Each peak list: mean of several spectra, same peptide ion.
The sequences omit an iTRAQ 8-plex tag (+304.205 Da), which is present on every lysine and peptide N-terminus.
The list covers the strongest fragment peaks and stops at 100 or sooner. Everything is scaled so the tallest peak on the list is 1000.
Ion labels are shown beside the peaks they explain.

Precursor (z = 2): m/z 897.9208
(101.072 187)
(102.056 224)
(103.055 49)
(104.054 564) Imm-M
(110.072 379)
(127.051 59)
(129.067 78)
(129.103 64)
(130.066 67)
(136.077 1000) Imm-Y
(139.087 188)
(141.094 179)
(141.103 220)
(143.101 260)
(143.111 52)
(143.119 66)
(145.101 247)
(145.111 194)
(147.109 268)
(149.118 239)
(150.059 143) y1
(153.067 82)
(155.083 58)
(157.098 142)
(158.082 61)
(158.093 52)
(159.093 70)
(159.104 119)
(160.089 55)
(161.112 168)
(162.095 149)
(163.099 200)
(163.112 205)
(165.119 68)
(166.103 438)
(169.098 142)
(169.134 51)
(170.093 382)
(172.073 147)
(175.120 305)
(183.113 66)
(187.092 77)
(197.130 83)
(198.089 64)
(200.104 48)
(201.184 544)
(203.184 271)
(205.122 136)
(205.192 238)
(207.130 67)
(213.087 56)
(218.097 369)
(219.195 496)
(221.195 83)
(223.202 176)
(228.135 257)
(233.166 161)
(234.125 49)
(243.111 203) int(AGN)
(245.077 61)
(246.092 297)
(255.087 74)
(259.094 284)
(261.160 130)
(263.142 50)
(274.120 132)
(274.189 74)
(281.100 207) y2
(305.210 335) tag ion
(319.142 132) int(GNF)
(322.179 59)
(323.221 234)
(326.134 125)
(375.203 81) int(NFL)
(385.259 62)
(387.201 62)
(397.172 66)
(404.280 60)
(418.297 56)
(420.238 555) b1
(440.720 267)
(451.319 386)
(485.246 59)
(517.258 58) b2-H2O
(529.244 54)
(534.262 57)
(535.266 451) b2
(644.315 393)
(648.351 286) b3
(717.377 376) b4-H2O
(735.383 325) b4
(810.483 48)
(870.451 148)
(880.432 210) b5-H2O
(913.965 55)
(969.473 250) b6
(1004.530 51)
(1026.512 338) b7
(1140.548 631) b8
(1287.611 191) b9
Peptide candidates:
1. N[+0.9840]DLSYAGNFLNMM | almost certain, 99%
PTMs: deamidation on N1; Calculated monoisotopic mass: 1793.8271 Da; Share of listed intensity explained: 34%; Bond coverage: 10 of 12; Protein: Citrate synthase (gltA, P0ABH7); Residues: 190-202; Order taken from the database: Y5-A6, L10-N11

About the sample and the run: Source species: Escherichia coli. Fragmentation was carried out by HCD.